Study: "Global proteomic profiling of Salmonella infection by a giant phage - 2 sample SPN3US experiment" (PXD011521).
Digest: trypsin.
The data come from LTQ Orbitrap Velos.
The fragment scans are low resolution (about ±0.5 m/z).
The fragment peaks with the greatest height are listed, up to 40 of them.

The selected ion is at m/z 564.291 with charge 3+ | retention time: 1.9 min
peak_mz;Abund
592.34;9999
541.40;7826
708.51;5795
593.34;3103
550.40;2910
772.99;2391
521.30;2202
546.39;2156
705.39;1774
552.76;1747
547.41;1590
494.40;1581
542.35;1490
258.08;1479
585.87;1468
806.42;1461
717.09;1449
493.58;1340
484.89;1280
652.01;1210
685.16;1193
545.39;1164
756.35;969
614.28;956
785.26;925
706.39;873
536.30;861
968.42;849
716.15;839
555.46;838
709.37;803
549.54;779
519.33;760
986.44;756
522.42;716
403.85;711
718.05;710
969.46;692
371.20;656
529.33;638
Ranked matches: {"NE[Methyl]LNEAAETLANFLK": "85%", "none of these": "15%"}
PTMs: methylation on E2
Elemental formula: C74H119N19O26
Calculated mass: 1689.8574 Da
Matched intensity: 73%
Bonds covered: 10 of 14
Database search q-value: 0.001
Explained peaks: y4 at 521.30, y5 +A at 592.34, y6 +L at 705.39, y7 +T at 806.42, y7(2+) at 403.85, b2 +NE[Methyl] at 258.08, b3 +L at 371.20, b5 +NE at 614.28, b6 +A at 685.16, b7 +A at 756.35, b9 +ET at 986.44, b9(2+) at 493.58, b10(2+) +L at 550.40, b11(2+) +A at 585.87, b14(2+) +NFL at 772.99, y12-H2O(2+) at 652.01, y13-H2O(2+) at 708.51, b9-H2O at 968.42, b9-H2O(2+) at 484.89, b10-H2O(2+) at 541.40, y4 isotope at 522.42, y5 isotope at 593.34, y6 isotope at 706.39